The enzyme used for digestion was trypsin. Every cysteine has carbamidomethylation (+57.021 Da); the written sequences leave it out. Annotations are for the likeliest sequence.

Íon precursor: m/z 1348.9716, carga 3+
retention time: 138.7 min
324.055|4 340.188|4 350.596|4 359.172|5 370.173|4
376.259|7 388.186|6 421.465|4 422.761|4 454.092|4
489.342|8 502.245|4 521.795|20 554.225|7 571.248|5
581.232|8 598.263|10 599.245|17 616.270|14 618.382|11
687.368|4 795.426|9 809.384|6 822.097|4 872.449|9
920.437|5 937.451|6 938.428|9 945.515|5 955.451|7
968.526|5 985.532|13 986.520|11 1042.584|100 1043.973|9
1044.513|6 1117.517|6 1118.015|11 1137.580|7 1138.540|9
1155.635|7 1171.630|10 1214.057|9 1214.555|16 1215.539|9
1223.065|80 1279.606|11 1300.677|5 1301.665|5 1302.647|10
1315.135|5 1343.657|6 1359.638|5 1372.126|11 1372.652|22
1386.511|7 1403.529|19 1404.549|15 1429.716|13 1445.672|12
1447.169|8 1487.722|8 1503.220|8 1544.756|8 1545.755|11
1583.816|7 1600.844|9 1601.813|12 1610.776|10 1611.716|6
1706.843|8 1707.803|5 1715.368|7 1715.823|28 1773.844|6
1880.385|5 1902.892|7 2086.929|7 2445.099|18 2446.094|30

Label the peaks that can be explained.
376.259,y3
489.342,y4
618.382,y5
945.515,y8
1042.584,y9
521.795,y9^2
1171.630,y10
1300.677,y11
1429.716,y12
1544.756,y13
2086.929,y18
1043.973,y18^2
1117.517,y19^2
2445.099,y21
1223.065,y21^2
1279.606,y22^2
1315.135,y23^2
1343.657,y24^2
1372.126,y25^2
1445.672,y26^2
1545.755,y28^2
388.186,b4
616.270,b6
955.451,b9
1302.647,b12
1359.638,b13
1487.722,b15
1214.057,y21-18^2
1214.555,y21-17^2
1706.843,y31-17^2
370.173,b4-18
598.263,b6-18
599.245,b6-17
809.384,b8-17
937.451,b9-18
938.428,b9-17
1137.580,b11-18
1138.540,b11-17
340.188,internal-PLE
359.172,internal-PNF
1118.015,y19^2 13C
2446.094,y21 13C

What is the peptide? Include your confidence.
ASQTNNPLESLFGGAIPNFGQNNEDEEEPPTEEIKTK
ID confidence: confident

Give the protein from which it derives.
ATP-dependent protease ATPase subunit HslU (hslU, P63796), residues 147 to 183.

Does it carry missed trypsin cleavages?
The peptide has 1, after K35.

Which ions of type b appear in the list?
b4, b6, b9, b12, b13 and b15.